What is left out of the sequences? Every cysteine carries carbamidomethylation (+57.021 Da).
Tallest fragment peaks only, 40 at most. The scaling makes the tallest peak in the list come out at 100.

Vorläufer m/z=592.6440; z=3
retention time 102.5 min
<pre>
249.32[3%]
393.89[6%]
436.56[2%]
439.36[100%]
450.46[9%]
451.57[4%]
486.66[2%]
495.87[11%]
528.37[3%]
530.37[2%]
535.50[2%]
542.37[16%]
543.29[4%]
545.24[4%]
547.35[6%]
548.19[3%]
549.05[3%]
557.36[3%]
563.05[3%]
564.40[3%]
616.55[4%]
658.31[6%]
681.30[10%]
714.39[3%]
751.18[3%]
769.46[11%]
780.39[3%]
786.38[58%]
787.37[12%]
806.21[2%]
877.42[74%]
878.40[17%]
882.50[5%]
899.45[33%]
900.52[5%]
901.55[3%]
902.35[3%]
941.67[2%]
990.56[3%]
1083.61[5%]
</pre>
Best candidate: LGPNYLQIPVNCPYK
Match confidence: fairly high, 90%
Chemical formula: C82H126N20O22S | Calculated monoisotopic mass: 1774.9076 Da | Error: +1.4 ppm | Intensity explained: 82% | Protein match: Catalase (Cat, P17336) | Organism: Drosophila melanogaster
Peak identities: 393.89: b7^2, 439.36: y7^2, 450.46: b8^2, 495.87: y8^2, 545.24: b5, 616.55: y10^2, 658.31: b6, 681.30: y5, 769.46: b7-NH3, 780.39: y6, 786.38: b7, 787.37: b7 M+1, 877.42: y7, 878.40: y7 M+1, 882.50: b8-NH3, 899.45: b8, 900.52: b8 M+1, 990.56: y8

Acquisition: The sample was prepared from Drosophila melanogaster. Proteins were cut into peptides with trypsin. Instrument: LTQ Orbitrap Velos; fragmentation: CID. Fragments were measured at unit resolution, so match them within 0.5 m/z.